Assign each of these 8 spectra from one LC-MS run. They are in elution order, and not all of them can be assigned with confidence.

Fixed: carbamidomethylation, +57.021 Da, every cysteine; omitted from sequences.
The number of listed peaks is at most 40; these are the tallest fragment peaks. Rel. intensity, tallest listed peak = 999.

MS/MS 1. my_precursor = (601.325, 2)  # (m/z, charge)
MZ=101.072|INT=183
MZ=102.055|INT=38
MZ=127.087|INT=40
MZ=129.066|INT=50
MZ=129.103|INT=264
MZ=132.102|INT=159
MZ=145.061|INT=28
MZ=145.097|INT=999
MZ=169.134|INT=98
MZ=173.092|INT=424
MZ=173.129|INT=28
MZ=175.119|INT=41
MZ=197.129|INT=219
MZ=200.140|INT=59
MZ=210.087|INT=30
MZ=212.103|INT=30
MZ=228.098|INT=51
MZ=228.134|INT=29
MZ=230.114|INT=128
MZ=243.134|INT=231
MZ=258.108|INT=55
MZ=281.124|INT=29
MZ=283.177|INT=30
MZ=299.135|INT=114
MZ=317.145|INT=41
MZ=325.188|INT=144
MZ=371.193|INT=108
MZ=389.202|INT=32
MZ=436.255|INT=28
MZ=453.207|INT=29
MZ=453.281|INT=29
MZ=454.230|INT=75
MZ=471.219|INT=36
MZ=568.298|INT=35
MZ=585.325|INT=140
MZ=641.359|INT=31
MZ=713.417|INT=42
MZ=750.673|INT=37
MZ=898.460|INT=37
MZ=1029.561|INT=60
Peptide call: TAGSTAKPVQEI (99%)
Intensity explained: 84%; Cleavage: one end was not made by the enzyme
Ions assigned:
MZ=101.072|INT=183 imm(Q)
MZ=102.055|INT=38 imm(E)
MZ=127.087|INT=40 unassigned
MZ=129.066|INT=50 int AG
MZ=129.103|INT=264 unassigned
MZ=132.102|INT=159 y1
MZ=145.061|INT=28 int GS
MZ=145.097|INT=999 a2
MZ=169.134|INT=98 int PV-CO
MZ=173.092|INT=424 b2
MZ=173.129|INT=28 unassigned
MZ=175.119|INT=41 unassigned
MZ=197.129|INT=219 int PV
MZ=200.140|INT=59 int AK
MZ=210.087|INT=30 unassigned
MZ=212.103|INT=30 b3-H2O
MZ=228.098|INT=51 unassigned
MZ=228.134|INT=29 int VQ
MZ=230.114|INT=128 b3
MZ=243.134|INT=231 y2-H2O
MZ=258.108|INT=55 int QE
MZ=281.124|INT=29 unassigned
MZ=283.177|INT=30 unassigned
MZ=299.135|INT=114 b4-H2O
MZ=317.145|INT=41 b4
MZ=325.188|INT=144 int PVQ
MZ=371.193|INT=108 y3-H2O
MZ=389.202|INT=32 y3
MZ=436.255|INT=28 unassigned
MZ=453.207|INT=29 unassigned
MZ=453.281|INT=29 int KPVQ
MZ=454.230|INT=75 int PVQE
MZ=471.219|INT=36 b6-H2O
MZ=568.298|INT=35 y5-NH3
MZ=585.325|INT=140 y5
MZ=641.359|INT=31 unassigned
MZ=713.417|INT=42 y6
MZ=750.673|INT=37 unassigned
MZ=898.460|INT=37 unassigned
MZ=1029.561|INT=60 y10

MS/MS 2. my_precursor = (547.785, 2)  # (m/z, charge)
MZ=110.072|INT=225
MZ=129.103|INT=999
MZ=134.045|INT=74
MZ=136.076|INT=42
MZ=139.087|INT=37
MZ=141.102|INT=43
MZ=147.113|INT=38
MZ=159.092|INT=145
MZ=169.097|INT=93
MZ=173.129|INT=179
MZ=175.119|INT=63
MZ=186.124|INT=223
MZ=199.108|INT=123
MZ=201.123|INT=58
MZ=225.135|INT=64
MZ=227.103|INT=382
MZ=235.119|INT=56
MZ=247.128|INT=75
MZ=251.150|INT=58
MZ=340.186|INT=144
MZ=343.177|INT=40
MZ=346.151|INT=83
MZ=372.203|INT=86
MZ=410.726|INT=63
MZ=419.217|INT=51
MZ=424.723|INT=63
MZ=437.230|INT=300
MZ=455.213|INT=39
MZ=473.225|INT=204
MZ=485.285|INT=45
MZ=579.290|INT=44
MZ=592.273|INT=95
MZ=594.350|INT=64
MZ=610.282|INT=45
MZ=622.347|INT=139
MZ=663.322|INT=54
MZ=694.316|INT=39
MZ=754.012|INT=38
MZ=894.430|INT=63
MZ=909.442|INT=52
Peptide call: GKWIHPEID (99%)
Intensity explained: 45%; Cleavage: one end was not made by the enzyme
Ions assigned:
MZ=110.072|INT=225 imm(H)
MZ=129.103|INT=999 unassigned
MZ=134.045|INT=74 y1
MZ=136.076|INT=42 unassigned
MZ=139.087|INT=37 unassigned
MZ=141.102|INT=43 unassigned
MZ=147.113|INT=38 unassigned
MZ=159.092|INT=145 imm(W)
MZ=169.097|INT=93 b2-NH3
MZ=173.129|INT=179 unassigned
MZ=175.119|INT=63 unassigned
MZ=186.124|INT=223 b2
MZ=199.108|INT=123 unassigned
MZ=201.123|INT=58 unassigned
MZ=225.135|INT=64 unassigned
MZ=227.103|INT=382 unassigned
MZ=235.119|INT=56 unassigned
MZ=247.128|INT=75 y2
MZ=251.150|INT=58 unassigned
MZ=340.186|INT=144 int PEI
MZ=343.177|INT=40 unassigned
MZ=346.151|INT=83 unassigned
MZ=372.203|INT=86 b3
MZ=410.726|INT=63 unassigned
MZ=419.217|INT=51 unassigned
MZ=424.723|INT=63 b7^2
MZ=437.230|INT=300 int WIH
MZ=455.213|INT=39 y4-H2O
MZ=473.225|INT=204 y4
MZ=485.285|INT=45 b4
MZ=579.290|INT=44 unassigned
MZ=592.273|INT=95 y5-H2O
MZ=594.350|INT=64 a5
MZ=610.282|INT=45 y5
MZ=622.347|INT=139 b5
MZ=663.322|INT=54 unassigned
MZ=694.316|INT=39 unassigned
MZ=754.012|INT=38 unassigned
MZ=894.430|INT=63 unassigned
MZ=909.442|INT=52 y7

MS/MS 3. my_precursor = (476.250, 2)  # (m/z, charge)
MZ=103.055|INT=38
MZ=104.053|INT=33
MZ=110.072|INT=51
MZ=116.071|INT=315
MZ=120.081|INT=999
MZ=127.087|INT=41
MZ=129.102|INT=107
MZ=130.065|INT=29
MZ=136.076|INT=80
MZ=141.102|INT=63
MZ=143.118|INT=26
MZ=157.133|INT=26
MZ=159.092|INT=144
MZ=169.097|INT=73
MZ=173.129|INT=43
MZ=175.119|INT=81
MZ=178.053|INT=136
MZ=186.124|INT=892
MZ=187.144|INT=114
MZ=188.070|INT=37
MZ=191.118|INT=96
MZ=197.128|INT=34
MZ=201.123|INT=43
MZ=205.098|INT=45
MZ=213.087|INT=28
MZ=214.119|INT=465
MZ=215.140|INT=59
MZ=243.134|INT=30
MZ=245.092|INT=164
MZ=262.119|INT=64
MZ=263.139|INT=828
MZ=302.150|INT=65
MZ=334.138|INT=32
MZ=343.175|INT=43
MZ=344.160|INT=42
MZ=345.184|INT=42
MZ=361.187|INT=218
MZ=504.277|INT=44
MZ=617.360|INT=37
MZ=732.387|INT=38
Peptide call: FADLSIER as its M+1 isotope (50%)
Ions assigned:
MZ=103.055|INT=38 unassigned
MZ=104.053|INT=33 unassigned
MZ=110.072|INT=51 unassigned
MZ=116.071|INT=315 unassigned
MZ=120.081|INT=999 imm(F)
MZ=127.087|INT=41 unassigned
MZ=129.102|INT=107 unassigned
MZ=130.065|INT=29 unassigned
MZ=136.076|INT=80 unassigned
MZ=141.102|INT=63 unassigned
MZ=143.118|INT=26 unassigned
MZ=157.133|INT=26 unassigned
MZ=159.092|INT=144 unassigned
MZ=169.097|INT=73 unassigned
MZ=173.129|INT=43 unassigned
MZ=175.119|INT=81 y1
MZ=178.053|INT=136 unassigned
MZ=186.124|INT=892 unassigned
MZ=187.144|INT=114 unassigned
MZ=188.070|INT=37 unassigned
MZ=191.118|INT=96 a2
MZ=197.128|INT=34 unassigned
MZ=201.123|INT=43 unassigned
MZ=205.098|INT=45 unassigned
MZ=213.087|INT=28 unassigned
MZ=214.119|INT=465 unassigned
MZ=215.140|INT=59 unassigned
MZ=243.134|INT=30 unassigned
MZ=245.092|INT=164 unassigned
MZ=262.119|INT=64 unassigned
MZ=263.139|INT=828 unassigned
MZ=302.150|INT=65 unassigned
MZ=334.138|INT=32 b3
MZ=343.175|INT=43 unassigned
MZ=344.160|INT=42 unassigned
MZ=345.184|INT=42 unassigned
MZ=361.187|INT=218 unassigned
MZ=504.277|INT=44 y4
MZ=617.360|INT=37 y5
MZ=732.387|INT=38 y6

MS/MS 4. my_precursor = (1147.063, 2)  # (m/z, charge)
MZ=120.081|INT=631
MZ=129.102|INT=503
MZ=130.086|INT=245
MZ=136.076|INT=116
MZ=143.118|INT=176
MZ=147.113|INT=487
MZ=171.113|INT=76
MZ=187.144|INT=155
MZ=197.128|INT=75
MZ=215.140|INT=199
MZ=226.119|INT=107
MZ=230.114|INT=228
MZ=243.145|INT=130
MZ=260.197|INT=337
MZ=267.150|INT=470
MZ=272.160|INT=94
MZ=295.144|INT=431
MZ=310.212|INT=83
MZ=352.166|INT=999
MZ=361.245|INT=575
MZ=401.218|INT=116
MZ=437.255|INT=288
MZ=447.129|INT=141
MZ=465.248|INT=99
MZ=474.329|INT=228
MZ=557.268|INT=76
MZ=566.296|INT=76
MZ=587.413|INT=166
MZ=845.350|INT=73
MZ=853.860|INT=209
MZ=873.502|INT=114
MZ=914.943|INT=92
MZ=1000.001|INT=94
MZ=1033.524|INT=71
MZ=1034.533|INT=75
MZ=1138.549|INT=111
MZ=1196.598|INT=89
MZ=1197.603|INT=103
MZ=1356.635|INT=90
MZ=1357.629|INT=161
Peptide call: FFGITQNKCYCGNDLLTLK as its M+1 isotope (95%)
Intensity explained: 87%; From protein: WSC domain-containing protein (BOX15_Mlig024181g1, A0A267DDF4); Location: 17-35
Ions assigned:
MZ=120.081|INT=631 imm(F)
MZ=129.102|INT=503 y1-H2O
MZ=130.086|INT=245 y1-NH3
MZ=136.076|INT=116 imm(Y)
MZ=143.118|INT=176 int GI-CO
MZ=147.113|INT=487 y1
MZ=171.113|INT=76 int GI
MZ=187.144|INT=155 int IT-CO
MZ=197.128|INT=75 int IT-H2O
MZ=215.140|INT=199 int IT
MZ=226.119|INT=107 unassigned
MZ=230.114|INT=228 int TQ
MZ=243.145|INT=130 int NK
MZ=260.197|INT=337 y2
MZ=267.150|INT=470 a2
MZ=272.160|INT=94 int GIT
MZ=295.144|INT=431 b2
MZ=310.212|INT=83 unassigned
MZ=352.166|INT=999 b3
MZ=361.245|INT=575 y3
MZ=401.218|INT=116 unassigned
MZ=437.255|INT=288 a4
MZ=447.129|INT=141 int CGND
MZ=465.248|INT=99 b4
MZ=474.329|INT=228 y4
MZ=557.268|INT=76 unassigned
MZ=566.296|INT=76 b5
MZ=587.413|INT=166 y5
MZ=845.350|INT=73 unassigned
MZ=853.860|INT=209 unassigned
MZ=873.502|INT=114 y8
MZ=914.943|INT=92 unassigned
MZ=1000.001|INT=94 unassigned
MZ=1033.524|INT=71 unassigned
MZ=1034.533|INT=75 unassigned
MZ=1138.549|INT=111 unassigned
MZ=1196.598|INT=89 y10
MZ=1197.603|INT=103 y10 13C
MZ=1356.635|INT=90 y11
MZ=1357.629|INT=161 y11 13C

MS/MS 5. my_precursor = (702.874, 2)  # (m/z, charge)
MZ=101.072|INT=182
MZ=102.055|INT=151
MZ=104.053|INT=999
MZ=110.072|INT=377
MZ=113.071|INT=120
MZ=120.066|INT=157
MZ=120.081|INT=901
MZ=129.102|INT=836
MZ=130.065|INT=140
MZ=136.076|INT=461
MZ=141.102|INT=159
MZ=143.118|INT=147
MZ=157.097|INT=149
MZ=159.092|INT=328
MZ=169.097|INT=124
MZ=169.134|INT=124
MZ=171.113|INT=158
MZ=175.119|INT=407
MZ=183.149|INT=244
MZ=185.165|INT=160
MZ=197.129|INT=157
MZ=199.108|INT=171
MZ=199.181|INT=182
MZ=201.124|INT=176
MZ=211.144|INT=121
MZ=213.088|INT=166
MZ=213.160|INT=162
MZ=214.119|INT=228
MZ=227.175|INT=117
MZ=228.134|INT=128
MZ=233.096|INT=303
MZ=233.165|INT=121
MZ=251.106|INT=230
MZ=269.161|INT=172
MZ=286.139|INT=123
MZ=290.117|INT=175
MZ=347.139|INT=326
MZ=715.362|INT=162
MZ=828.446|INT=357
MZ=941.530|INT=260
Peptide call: KSDIGDVLLVGGMT (90%)
Intensity explained: 36%; Cleavage: one end was not made by the enzyme
Ions assigned:
MZ=101.072|INT=182 unassigned
MZ=102.055|INT=151 y1-H2O
MZ=104.053|INT=999 imm(M)
MZ=110.072|INT=377 unassigned
MZ=113.071|INT=120 unassigned
MZ=120.066|INT=157 y1
MZ=120.081|INT=901 unassigned
MZ=129.102|INT=836 unassigned
MZ=130.065|INT=140 unassigned
MZ=136.076|INT=461 unassigned
MZ=141.102|INT=159 unassigned
MZ=143.118|INT=147 unassigned
MZ=157.097|INT=149 unassigned
MZ=159.092|INT=328 unassigned
MZ=169.097|INT=124 unassigned
MZ=169.134|INT=124 unassigned
MZ=171.113|INT=158 unassigned
MZ=175.119|INT=407 unassigned
MZ=183.149|INT=244 unassigned
MZ=185.165|INT=160 unassigned
MZ=197.129|INT=157 unassigned
MZ=199.108|INT=171 b2-NH3
MZ=199.181|INT=182 unassigned
MZ=201.124|INT=176 unassigned
MZ=211.144|INT=121 unassigned
MZ=213.088|INT=166 unassigned
MZ=213.160|INT=162 unassigned
MZ=214.119|INT=228 int VGG
MZ=227.175|INT=117 unassigned
MZ=228.134|INT=128 unassigned
MZ=233.096|INT=303 y2-H2O
MZ=233.165|INT=121 unassigned
MZ=251.106|INT=230 y2
MZ=269.161|INT=172 unassigned
MZ=286.139|INT=123 int DIG
MZ=290.117|INT=175 y3-H2O
MZ=347.139|INT=326 y4-H2O
MZ=715.362|INT=162 b7
MZ=828.446|INT=357 b8
MZ=941.530|INT=260 b9

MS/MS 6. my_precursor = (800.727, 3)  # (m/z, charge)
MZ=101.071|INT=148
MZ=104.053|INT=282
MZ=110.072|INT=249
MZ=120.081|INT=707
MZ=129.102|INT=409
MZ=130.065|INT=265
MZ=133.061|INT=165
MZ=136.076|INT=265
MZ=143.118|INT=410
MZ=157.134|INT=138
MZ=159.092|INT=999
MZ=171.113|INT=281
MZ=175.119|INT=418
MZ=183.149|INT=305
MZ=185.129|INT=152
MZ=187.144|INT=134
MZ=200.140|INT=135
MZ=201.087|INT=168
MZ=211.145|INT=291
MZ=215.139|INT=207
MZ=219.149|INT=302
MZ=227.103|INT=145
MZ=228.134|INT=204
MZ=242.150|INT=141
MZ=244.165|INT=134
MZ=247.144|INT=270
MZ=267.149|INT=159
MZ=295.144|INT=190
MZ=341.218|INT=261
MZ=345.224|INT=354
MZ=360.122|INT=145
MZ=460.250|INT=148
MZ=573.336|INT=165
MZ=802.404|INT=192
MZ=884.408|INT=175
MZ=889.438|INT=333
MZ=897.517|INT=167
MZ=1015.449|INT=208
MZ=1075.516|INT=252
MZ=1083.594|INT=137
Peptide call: AVMMGGSHLMPLVWSNDIDAVR as its M+1 isotope (90%)
Intensity explained: 50%
Ions assigned:
MZ=101.071|INT=148 unassigned
MZ=104.053|INT=282 imm(M)
MZ=110.072|INT=249 imm(H)
MZ=120.081|INT=707 unassigned
MZ=129.102|INT=409 unassigned
MZ=130.065|INT=265 unassigned
MZ=133.061|INT=165 unassigned
MZ=136.076|INT=265 unassigned
MZ=143.118|INT=410 a2
MZ=157.134|INT=138 unassigned
MZ=159.092|INT=999 imm(W)
MZ=171.113|INT=281 b2
MZ=175.119|INT=418 y1
MZ=183.149|INT=305 int PL-CO
MZ=185.129|INT=152 unassigned
MZ=187.144|INT=134 unassigned
MZ=200.140|INT=135 unassigned
MZ=201.087|INT=168 unassigned
MZ=211.145|INT=291 int PL
MZ=215.139|INT=207 unassigned
MZ=219.149|INT=302 unassigned
MZ=227.103|INT=145 unassigned
MZ=228.134|INT=204 unassigned
MZ=242.150|INT=141 unassigned
MZ=244.165|INT=134 unassigned
MZ=247.144|INT=270 unassigned
MZ=267.149|INT=159 unassigned
MZ=295.144|INT=190 unassigned
MZ=341.218|INT=261 unassigned
MZ=345.224|INT=354 y3
MZ=360.122|INT=145 unassigned
MZ=460.250|INT=148 y4
MZ=573.336|INT=165 y5
MZ=802.404|INT=192 y7
MZ=884.408|INT=175 b9
MZ=889.438|INT=333 y8
MZ=897.517|INT=167 unassigned
MZ=1015.449|INT=208 b10
MZ=1075.516|INT=252 y9
MZ=1083.594|INT=137 unassigned

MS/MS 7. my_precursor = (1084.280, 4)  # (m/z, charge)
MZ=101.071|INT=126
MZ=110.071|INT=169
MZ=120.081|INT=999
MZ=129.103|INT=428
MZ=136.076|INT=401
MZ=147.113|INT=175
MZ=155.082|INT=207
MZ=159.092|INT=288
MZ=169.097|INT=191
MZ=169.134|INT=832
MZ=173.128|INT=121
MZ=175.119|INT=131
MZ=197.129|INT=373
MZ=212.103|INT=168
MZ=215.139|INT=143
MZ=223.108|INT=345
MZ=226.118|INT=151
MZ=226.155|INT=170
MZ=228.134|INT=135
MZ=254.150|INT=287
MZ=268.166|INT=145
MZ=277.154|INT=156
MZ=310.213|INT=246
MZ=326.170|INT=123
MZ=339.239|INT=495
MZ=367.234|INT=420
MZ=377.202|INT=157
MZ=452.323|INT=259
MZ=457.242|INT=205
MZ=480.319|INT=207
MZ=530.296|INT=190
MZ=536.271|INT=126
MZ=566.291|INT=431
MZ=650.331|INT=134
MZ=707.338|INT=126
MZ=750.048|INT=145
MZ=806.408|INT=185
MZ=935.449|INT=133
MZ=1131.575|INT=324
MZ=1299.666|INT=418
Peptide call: IGPVLYFWGCPDGSDEETVRDALKEAGAPAPVEVAMQTEK as its M+1 isotope (90%)
Intensity explained: 80%
Ions assigned:
MZ=101.071|INT=126 imm(Q)
MZ=110.071|INT=169 unassigned
MZ=120.081|INT=999 imm(F)
MZ=129.103|INT=428 y1-H2O
MZ=136.076|INT=401 imm(Y)
MZ=147.113|INT=175 y1
MZ=155.082|INT=207 int GP
MZ=159.092|INT=288 imm(W)
MZ=169.097|INT=191 int AP
MZ=169.134|INT=832 int PV-CO
MZ=173.128|INT=121 unassigned
MZ=175.119|INT=131 unassigned
MZ=197.129|INT=373 int PV
MZ=212.103|INT=168 unassigned
MZ=215.139|INT=143 unassigned
MZ=223.108|INT=345 unassigned
MZ=226.118|INT=151 int GAP
MZ=226.155|INT=170 unassigned
MZ=228.134|INT=135 unassigned
MZ=254.150|INT=287 int GPV
MZ=268.166|INT=145 b3
MZ=277.154|INT=156 int LY
MZ=310.213|INT=246 int PVL
MZ=326.170|INT=123 int PVE
MZ=339.239|INT=495 a4
MZ=367.234|INT=420 b4
MZ=377.202|INT=157 y3
MZ=452.323|INT=259 a5
MZ=457.242|INT=205 unassigned
MZ=480.319|INT=207 b5
MZ=530.296|INT=190 unassigned
MZ=536.271|INT=126 unassigned
MZ=566.291|INT=431 y10^2
MZ=650.331|INT=134 y12^2
MZ=707.338|INT=126 y6
MZ=750.048|INT=145 unassigned
MZ=806.408|INT=185 y7
MZ=935.449|INT=133 y8
MZ=1131.575|INT=324 y10
MZ=1299.666|INT=418 y12

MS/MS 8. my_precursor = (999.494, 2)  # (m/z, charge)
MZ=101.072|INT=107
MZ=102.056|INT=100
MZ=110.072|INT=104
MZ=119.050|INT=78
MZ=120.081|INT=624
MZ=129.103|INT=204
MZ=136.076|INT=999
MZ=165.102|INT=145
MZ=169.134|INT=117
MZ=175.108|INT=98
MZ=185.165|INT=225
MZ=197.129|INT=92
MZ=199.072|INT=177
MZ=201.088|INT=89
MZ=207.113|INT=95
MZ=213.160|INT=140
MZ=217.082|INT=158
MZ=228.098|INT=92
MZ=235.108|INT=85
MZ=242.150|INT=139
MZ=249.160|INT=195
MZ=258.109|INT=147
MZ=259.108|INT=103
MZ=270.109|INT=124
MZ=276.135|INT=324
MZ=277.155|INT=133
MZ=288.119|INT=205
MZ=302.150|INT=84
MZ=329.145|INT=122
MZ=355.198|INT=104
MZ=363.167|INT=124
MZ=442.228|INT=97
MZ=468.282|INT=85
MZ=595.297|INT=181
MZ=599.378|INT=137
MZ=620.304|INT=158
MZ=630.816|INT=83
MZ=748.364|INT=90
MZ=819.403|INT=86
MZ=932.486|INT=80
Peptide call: FQSSAVQALQEASEAYLVG (90%)
Intensity explained: 77%; Cleavage: one end was not made by the enzyme
Ions assigned:
MZ=101.072|INT=107 imm(Q)
MZ=102.056|INT=100 imm(E)
MZ=110.072|INT=104 unassigned
MZ=119.050|INT=78 unassigned
MZ=120.081|INT=624 imm(F)
MZ=129.103|INT=204 unassigned
MZ=136.076|INT=999 imm(Y)
MZ=165.102|INT=145 unassigned
MZ=169.134|INT=117 unassigned
MZ=175.108|INT=98 y2
MZ=185.165|INT=225 int LV-CO
MZ=197.129|INT=92 unassigned
MZ=199.072|INT=177 int SE-H2O
MZ=201.088|INT=89 int EA
MZ=207.113|INT=95 int AY-CO
MZ=213.160|INT=140 int LV
MZ=217.082|INT=158 int SE
MZ=228.098|INT=92 unassigned
MZ=235.108|INT=85 int AY
MZ=242.150|INT=139 int LQ
MZ=249.160|INT=195 int YL-CO
MZ=258.109|INT=147 int QE
MZ=259.108|INT=103 b2-NH3
MZ=270.109|INT=124 int EAS-H2O
MZ=276.135|INT=324 b2
MZ=277.155|INT=133 int YL
MZ=288.119|INT=205 int EAS
MZ=302.150|INT=84 unassigned
MZ=329.145|INT=122 int QEA
MZ=355.198|INT=104 unassigned
MZ=363.167|INT=124 b3
MZ=442.228|INT=97 int ALQE
MZ=468.282|INT=85 unassigned
MZ=595.297|INT=181 unassigned
MZ=599.378|INT=137 unassigned
MZ=620.304|INT=158 b6
MZ=630.816|INT=83 unassigned
MZ=748.364|INT=90 b7
MZ=819.403|INT=86 b8
MZ=932.486|INT=80 b9

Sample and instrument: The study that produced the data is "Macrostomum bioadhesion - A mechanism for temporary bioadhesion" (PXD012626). The specimen is from Macrostomum lignano. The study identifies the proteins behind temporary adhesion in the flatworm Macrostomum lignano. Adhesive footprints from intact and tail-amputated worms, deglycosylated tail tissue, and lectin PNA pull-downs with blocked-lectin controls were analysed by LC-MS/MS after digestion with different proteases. Sample details: strain: DV1. Digestion of the proteins employed trypsin. Instrument: Q Exactive, HCD.